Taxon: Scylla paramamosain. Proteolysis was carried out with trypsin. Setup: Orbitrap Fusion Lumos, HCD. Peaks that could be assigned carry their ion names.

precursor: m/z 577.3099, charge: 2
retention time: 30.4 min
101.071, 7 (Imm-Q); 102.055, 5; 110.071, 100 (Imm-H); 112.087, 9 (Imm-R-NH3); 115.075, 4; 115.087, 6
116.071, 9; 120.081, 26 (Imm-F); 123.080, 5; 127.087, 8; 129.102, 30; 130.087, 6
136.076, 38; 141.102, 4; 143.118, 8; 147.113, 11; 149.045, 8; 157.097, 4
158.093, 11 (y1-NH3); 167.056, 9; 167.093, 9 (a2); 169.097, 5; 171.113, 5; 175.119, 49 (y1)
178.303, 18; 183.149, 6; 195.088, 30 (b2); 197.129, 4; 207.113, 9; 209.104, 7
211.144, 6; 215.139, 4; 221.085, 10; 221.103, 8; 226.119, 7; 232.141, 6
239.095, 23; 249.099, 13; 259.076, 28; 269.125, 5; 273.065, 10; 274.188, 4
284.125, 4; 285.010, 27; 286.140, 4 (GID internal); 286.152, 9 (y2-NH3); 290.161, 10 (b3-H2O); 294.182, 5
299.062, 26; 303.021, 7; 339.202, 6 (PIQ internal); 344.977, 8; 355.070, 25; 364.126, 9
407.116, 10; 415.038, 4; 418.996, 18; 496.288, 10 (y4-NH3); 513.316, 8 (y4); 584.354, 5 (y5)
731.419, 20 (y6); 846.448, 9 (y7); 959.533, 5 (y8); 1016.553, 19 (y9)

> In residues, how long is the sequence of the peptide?
Length: 10 residues.

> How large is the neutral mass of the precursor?
A neutral mass of 1152.605 Da follows from (m/z − 1.00728) × 2.

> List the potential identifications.
HGIDFAPIQR
Probability: 0.99

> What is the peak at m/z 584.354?
The peak at m/z 584.354 belongs to y5, i.e. the last 5 residues (APIQR), charge 1+.

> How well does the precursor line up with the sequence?
The error is +1.1 ppm, given a calculated m/z of 577.3093.

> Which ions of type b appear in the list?
b2.

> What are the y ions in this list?
y1, y4, y5, y6, y7, y8 and y9.